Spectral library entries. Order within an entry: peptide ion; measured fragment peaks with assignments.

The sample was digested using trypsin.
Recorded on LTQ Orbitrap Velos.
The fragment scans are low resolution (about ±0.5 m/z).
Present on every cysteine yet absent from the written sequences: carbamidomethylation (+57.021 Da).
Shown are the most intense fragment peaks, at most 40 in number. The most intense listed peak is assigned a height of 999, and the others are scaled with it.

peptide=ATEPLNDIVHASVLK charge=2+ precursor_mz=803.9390
[
    440.22:43
    446.32:50 "y_4"
    517.40:60 "y_5"
    644.61:42
    652.46:39
    653.62:999 "y_12++"
    654.47:259
    655.47:46
    709.10:206 "y_13-H2O++"
    710.02:43
    717.82:52
    718.56:57
    753.47:147 "y_7"
    754.55:47 "y_7 isotope"
    759.55:44
    764.65:35
    768.64:61 "y_14++"
    772.64:35
    773.67:55
    774.55:33
    777.56:37
    781.69:57
    785.23:120
    786.22:144
    787.17:84
    788.29:32
    791.61:35
    793.73:67
    794.70:167 "p-H2O++"
    795.55:62
    866.57:73 "y_8"
    867.60:46 "y_8 isotope"
    981.60:98 "y_9"
    982.59:70 "y_9 isotope"
    1090.56:41 "b_10"
    1095.55:109 "y_10"
    1096.63:49 "y_10 isotope"
    1161.59:32 "b_11"
    1305.74:108 "y_12"
    1306.74:79 "y_12 isotope"
]
Match probability: 0.99